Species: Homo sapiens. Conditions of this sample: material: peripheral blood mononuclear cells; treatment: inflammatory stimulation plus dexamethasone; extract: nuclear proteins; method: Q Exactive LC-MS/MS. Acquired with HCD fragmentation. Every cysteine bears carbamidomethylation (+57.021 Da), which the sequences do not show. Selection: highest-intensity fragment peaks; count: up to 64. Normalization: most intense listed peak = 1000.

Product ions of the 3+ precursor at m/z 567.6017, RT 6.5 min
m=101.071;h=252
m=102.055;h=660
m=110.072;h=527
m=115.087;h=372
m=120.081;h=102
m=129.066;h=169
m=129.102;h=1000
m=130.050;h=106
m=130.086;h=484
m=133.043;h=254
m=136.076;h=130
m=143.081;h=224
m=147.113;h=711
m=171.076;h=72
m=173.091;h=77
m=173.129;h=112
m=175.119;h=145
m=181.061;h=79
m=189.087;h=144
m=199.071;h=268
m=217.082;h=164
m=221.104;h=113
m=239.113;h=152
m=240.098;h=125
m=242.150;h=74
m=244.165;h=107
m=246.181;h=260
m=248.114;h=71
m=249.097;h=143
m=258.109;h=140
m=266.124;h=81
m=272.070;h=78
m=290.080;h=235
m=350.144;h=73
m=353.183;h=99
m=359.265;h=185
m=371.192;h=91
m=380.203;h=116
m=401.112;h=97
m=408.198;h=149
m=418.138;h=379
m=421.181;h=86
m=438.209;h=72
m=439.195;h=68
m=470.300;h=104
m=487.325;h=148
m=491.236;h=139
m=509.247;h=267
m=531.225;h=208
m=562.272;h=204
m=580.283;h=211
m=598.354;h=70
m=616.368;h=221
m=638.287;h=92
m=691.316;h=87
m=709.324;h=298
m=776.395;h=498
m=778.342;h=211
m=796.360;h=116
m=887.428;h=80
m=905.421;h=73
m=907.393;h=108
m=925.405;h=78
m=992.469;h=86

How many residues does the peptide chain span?
Its length is 15 residues.

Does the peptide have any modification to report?
None.

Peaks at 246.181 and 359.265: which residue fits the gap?
The step is 113.084; leucine or isoleucine (L/I) has residue mass 113.084 and matches it.

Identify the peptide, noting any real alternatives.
{"AAQHTAESECEQLVK": 0.99}

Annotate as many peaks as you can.
101.071 -> imm Q | 102.055 -> imm E | 110.072 -> imm H | 115.087 -> a2 | 129.102 -> y1-H2O | 130.086 -> y1-NH3 | 133.043 -> imm C(cam) | 143.081 -> b2 | 147.113 -> y1 | 173.091 -> int. TA | 189.087 -> int. ES-CO | 199.071 -> int. ES-H2O | 217.082 -> int. ES | 221.104 -> int. HT-H2O | 239.113 -> int. HT | 240.098 -> int. EQ-H2O | 242.150 -> int. QL | 244.165 -> y4^2+ | 246.181 -> y2 | 258.109 -> int. EQ | 266.124 -> int. QH | 272.070 -> int. EC-H2O | 290.080 -> int. EC | 353.183 -> int. EQL-H2O | 359.265 -> y3 | 371.192 -> int. EQL | 380.203 -> a4 | 408.198 -> b4 | 418.138 -> int. CEQ | 438.209 -> int. AQHT | 439.195 -> int. HTAE | 470.300 -> y4-NH3 | 487.325 -> y4 | 491.236 -> b5-H2O | 509.247 -> b5 | 531.225 -> int. CEQL | 562.272 -> b6-H2O | 580.283 -> b6 | 598.354 -> y5-H2O | 616.368 -> y5 | 691.316 -> b7-H2O | 709.324 -> b7 | 776.395 -> y6 | 778.342 -> b8-H2O | 796.360 -> b8 | 887.428 -> y7-H2O | 907.393 -> b9-H2O | 925.405 -> b9 | 992.469 -> y8

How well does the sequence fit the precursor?
The calculated m/z comes out at 567.6018, for an error of -0.2 ppm.

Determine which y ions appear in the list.
y1, y2, y3, y4, y5, y6 and y8.

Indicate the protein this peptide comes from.
Nuclear mitotic apparatus protein 1 (NUMA1, Q14980), residues 794 to 808.

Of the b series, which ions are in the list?
b2, b4, b5, b6, b7, b8 and b9.